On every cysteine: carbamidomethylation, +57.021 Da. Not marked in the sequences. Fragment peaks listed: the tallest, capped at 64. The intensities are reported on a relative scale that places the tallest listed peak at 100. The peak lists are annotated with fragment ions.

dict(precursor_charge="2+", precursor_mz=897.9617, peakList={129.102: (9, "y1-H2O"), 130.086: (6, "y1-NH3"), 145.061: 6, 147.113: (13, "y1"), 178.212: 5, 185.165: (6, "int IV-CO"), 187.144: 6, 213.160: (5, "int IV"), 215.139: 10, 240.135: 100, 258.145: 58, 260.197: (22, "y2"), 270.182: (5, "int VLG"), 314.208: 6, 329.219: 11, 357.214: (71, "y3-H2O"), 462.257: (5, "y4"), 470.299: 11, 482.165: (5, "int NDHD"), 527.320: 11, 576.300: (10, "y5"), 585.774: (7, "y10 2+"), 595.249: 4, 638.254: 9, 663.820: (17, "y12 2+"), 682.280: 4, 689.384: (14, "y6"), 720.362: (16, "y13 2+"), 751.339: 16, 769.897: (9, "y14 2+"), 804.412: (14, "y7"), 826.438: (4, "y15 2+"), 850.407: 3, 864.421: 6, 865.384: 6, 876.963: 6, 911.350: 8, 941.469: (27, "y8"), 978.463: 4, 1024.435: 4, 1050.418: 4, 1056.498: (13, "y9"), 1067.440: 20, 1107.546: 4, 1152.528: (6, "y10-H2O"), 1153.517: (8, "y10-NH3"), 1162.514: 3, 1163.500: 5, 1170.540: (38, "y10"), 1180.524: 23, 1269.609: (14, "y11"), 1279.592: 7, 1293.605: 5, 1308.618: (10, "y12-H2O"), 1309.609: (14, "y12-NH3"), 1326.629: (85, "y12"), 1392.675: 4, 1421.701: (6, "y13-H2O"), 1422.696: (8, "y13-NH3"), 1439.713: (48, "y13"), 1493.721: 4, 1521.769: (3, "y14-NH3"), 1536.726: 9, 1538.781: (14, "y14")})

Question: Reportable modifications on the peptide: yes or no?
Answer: Yes - acetylation on the N-terminus.

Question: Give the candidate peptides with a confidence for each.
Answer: [Acetyl]-TIVLGVNDHDINSDLK
Match confidence: 90%

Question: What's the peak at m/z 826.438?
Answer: At m/z 826.438 the ion is y15 2+, which denotes the last 15 residues (IVLGVNDHDINSDLK), charge 2+.

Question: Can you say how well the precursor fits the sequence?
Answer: The m/z should be 897.9652 in theory, so the error is -4.0 ppm.

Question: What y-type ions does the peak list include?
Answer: y1, y2, y4, y5, y6, y7, y8, y9, y10, y11, y12, y13, y14 and y15.